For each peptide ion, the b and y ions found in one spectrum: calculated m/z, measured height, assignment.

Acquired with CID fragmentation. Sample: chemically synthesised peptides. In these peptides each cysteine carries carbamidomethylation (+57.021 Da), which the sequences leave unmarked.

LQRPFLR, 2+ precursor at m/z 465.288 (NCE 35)
(532.324,100) y4
(755.456,67) b6
(175.119,46) y1
(398.251,38) b3
(408.746,37) y6++
(688.425,32) y5
(242.150,17) b2
(642.372,17) b5
(435.271,12) y3
(816.484,11) y6
(344.716,10) y5++
(378.232,7) b6++
(288.203,5) y2
(266.666,4) y4++
(248.156,2) b4++
(495.304,2) b4

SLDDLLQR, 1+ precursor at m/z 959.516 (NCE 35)
(529.346,100) y4
(644.373,100) y5
(759.400,5) y6
(416.262,3) y3
(544.261,3) b5
(431.177,2) b4
(657.345,2) b6
(785.404,2) b7
(316.150,1) b3

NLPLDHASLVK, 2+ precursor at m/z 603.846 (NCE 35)
(490.282,100) y9++
(979.557,34) y9
(228.134,3) b2
(546.824,3) y10++
(654.393,3) y6
(769.420,3) y7
(1060.579,3) b10
(481.259,2) b9++
(882.504,2) y8
(961.510,1) b9

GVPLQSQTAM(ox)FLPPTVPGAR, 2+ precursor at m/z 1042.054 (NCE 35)
(794.452,100) y8
(1289.656,56) b12
(964.009,19) y18++
(1683.877,15) b16
(400.230,13) y4
(1272.677,8) y12
(907.536,6) y9
(697.399,4) y7
(1176.572,4) b11
(1201.640,4) y11
(1054.604,3) y10
(1373.725,3) y13
(1588.815,3) y15
(499.299,2) y5
(882.468,2) b9
(1013.543,2) y19++
(1386.709,2) b13
(1584.809,2) b15
(1029.503,1) b10

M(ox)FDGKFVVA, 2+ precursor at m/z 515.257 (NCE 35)
(470.733,100) b8++
(841.391,39) b7
(421.199,17) b7++
(735.404,9) y7
(189.123,8) y2
(940.460,5) b8
(295.111,4) b2
(620.377,3) y6
(410.138,2) b3
(742.323,2) b6
(435.260,1) y4
(595.254,1) b5

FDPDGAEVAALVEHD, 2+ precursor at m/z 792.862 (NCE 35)
(661.815,100) y13++
(726.344,16) b14++
(754.373,12) y7
(499.215,8) y4
(683.336,8) y6
(982.484,7) y9
(612.299,6) y5
(732.284,6) b7
(831.352,6) b8
(853.441,6) y8
(1086.510,6) b11
(1322.622,6) y13
(603.241,5) b6
(1110.543,5) y11
(902.389,4) b9
(973.426,4) b10
(400.146,3) y3
(719.328,3) y14++
(427.224,2) y8++
(532.204,2) b5
(613.288,2) y12++
(1053.521,2) y10
(1185.579,2) b12